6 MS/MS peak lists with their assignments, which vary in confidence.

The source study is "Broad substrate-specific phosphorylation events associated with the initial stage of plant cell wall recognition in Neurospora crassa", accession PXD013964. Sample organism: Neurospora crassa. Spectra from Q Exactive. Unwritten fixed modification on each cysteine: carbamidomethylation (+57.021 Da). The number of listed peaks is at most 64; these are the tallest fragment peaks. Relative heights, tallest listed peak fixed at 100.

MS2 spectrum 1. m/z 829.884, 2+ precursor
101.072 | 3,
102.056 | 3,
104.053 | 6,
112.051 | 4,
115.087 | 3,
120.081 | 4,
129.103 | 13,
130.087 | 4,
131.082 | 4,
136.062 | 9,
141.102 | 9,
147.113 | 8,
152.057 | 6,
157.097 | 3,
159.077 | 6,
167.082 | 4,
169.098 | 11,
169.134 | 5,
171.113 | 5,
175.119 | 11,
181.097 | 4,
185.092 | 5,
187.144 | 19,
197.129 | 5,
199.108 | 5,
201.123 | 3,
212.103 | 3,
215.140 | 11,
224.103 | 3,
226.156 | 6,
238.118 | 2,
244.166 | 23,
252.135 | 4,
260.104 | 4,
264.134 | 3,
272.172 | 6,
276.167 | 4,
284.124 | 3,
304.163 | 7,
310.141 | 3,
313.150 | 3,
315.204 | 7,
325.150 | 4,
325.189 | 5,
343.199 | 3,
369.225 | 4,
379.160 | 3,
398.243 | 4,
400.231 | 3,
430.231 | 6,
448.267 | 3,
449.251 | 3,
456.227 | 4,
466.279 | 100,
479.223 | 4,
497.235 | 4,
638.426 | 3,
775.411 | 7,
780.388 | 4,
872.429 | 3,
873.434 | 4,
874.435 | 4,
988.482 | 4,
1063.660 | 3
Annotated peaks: [(466.279, "y4"), (187.144, "a2"), (175.119, "y1"), (215.140, "b2"), (775.411, "y7"), (315.204, "a4"), (104.053, "imm(M)"), (272.172, "y2"), (197.129, "b2-H2O"), (325.189, "b4-H2O"), (369.225, "y3"), (988.482, "y10-H3PO4"), (260.104, "internal AGM"), (456.227, "b5-H2O"), (449.251, "y4-NH3"), (448.267, "y4-H2O"), (343.199, "b4"), (310.141, "internal PPD")]
Peptide candidates: {"TLAGMVSGS(ph)PPDPPPR": "low, 60%", "TLAGMVS(ph)GSPPDPPPR": "very low, 35%"}
The peaks do not settle the modification site.

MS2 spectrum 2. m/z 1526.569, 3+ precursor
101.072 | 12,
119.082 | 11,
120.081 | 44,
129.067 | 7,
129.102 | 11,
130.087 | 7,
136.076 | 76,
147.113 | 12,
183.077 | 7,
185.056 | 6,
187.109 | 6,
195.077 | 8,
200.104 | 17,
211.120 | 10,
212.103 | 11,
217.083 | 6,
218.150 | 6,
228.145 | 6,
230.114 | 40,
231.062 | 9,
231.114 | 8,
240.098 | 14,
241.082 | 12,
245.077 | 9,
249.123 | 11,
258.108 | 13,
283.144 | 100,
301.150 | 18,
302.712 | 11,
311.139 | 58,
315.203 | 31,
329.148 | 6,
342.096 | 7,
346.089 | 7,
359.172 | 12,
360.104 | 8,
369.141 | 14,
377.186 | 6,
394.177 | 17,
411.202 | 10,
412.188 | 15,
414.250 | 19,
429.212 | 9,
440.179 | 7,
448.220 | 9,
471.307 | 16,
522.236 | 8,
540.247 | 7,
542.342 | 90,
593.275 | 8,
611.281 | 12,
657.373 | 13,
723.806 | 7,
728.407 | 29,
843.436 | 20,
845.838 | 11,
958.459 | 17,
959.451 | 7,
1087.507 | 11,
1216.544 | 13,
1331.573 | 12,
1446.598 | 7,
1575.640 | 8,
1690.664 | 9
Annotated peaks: no assignments
Peptide candidates: no confident match

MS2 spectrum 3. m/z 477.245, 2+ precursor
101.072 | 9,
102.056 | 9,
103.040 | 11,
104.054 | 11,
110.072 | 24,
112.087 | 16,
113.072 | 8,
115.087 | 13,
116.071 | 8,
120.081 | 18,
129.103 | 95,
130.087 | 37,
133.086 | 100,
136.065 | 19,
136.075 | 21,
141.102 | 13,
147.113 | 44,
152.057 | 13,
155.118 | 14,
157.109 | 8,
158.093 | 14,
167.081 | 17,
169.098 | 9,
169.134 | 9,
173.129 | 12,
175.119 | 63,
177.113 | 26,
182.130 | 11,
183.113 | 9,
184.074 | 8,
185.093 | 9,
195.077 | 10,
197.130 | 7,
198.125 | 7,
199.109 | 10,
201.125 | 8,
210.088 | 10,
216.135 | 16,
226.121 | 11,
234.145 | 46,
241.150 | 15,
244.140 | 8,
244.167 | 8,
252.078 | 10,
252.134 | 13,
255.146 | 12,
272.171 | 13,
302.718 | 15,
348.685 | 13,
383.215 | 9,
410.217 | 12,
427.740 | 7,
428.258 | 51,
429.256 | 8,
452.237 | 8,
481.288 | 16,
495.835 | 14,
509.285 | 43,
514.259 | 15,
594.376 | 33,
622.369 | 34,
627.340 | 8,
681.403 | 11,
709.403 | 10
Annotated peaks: [(129.103, "y1-H2O"), (428.258, "p-H3PO4^2"), (234.145, "y2"), (147.113, "y1"), (509.285, "b5-H3PO4"), (130.087, "y1-NH3"), (622.369, "b6-H3PO4"), (216.135, "y2-H2O"), (112.087, "imm(R-NH3)"), (255.146, "b5-H3PO4^2"), (410.217, "b4-H3PO4"), (709.403, "b7-H3PO4"), (244.140, "b2"), (429.256, "y4-NH3")]
Peptide candidates: {"RSPS(ph)VLSK": "moderate, 75%", "RS(ph)PSVLSK": "very low, 25%"}
The peaks do not settle the modification site.

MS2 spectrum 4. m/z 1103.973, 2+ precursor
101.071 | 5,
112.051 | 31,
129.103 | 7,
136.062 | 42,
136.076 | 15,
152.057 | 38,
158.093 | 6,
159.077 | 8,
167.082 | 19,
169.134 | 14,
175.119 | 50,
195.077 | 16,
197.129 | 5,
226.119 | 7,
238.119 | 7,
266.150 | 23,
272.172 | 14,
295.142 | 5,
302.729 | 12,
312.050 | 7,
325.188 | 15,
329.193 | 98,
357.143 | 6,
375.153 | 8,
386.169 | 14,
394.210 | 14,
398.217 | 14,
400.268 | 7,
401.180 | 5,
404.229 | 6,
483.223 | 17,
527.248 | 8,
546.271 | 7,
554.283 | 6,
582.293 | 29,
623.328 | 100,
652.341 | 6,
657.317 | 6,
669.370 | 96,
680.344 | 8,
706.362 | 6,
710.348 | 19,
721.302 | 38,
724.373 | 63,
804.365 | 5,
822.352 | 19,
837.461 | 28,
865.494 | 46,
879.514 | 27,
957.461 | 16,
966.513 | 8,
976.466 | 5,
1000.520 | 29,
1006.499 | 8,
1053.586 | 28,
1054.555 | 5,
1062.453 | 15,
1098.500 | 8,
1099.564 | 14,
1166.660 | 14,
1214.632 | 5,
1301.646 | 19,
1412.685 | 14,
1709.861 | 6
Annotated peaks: [(623.328, "y6-H3PO4"), (329.193, "y3"), (724.373, "y7-H3PO4"), (175.119, "y1"), (721.302, "y6"), (1000.520, "y9-H3PO4"), (582.293, "b7-H3PO4"), (837.461, "y8-H3PO4"), (710.348, "b8-H3PO4"), (822.352, "y7"), (1301.646, "y12-H3PO4"), (483.223, "b6-H3PO4"), (325.188, "internal PVQ"), (136.076, "imm(Y)"), (398.217, "y4-H3PO4"), (169.134, "internal PV-CO"), (386.169, "b5-H3PO4"), (1098.500, "y9"), (527.248, "internal PVQSD"), (159.077, "internal TG"), (226.119, "internal PQ"), (158.093, "y1-NH3"), (101.071, "imm(Q)"), (197.129, "internal PV")]
Peptide candidates: {"STGAS(ph)PVQSDVYITPQS(ph)PGR": "low, 55%", "S(ph)TGASPVQSDVYITPQS(ph)PGR": "low, 40%"}
The peaks do not settle the modification site.

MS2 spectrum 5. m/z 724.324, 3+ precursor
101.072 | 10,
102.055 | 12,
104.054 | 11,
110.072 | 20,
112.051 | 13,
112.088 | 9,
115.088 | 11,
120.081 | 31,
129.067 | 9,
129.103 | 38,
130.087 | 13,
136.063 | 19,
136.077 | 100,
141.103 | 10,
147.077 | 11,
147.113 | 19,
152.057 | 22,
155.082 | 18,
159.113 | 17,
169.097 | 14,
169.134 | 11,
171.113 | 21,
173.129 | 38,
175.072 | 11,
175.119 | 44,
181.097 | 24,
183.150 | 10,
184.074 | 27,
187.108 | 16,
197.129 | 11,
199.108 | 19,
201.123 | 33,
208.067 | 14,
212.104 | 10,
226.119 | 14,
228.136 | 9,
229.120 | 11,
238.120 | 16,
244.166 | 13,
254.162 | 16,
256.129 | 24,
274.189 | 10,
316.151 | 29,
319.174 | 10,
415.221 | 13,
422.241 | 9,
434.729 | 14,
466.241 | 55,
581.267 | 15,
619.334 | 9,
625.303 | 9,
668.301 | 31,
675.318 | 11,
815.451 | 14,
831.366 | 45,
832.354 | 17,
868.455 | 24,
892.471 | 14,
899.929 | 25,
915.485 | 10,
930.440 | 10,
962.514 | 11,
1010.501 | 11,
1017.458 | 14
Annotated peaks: no assignments
Peptide candidates: not identified

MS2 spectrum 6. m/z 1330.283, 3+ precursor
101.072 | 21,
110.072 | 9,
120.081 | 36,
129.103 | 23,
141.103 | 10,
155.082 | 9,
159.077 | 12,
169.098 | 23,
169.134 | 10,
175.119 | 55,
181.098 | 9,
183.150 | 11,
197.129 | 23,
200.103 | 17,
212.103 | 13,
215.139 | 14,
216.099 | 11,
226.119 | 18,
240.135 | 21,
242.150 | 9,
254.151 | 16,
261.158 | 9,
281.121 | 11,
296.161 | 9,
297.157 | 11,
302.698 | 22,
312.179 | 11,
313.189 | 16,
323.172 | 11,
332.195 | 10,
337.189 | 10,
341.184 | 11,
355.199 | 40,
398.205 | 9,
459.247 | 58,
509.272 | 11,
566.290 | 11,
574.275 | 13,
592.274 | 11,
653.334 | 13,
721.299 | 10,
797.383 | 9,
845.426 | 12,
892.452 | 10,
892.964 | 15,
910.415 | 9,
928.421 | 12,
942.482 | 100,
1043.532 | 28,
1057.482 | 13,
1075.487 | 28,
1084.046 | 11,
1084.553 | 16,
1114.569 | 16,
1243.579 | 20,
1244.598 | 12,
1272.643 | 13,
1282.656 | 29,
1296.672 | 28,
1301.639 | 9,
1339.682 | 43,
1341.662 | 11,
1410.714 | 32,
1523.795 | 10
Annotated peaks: no assignments
Peptide candidates: unassigned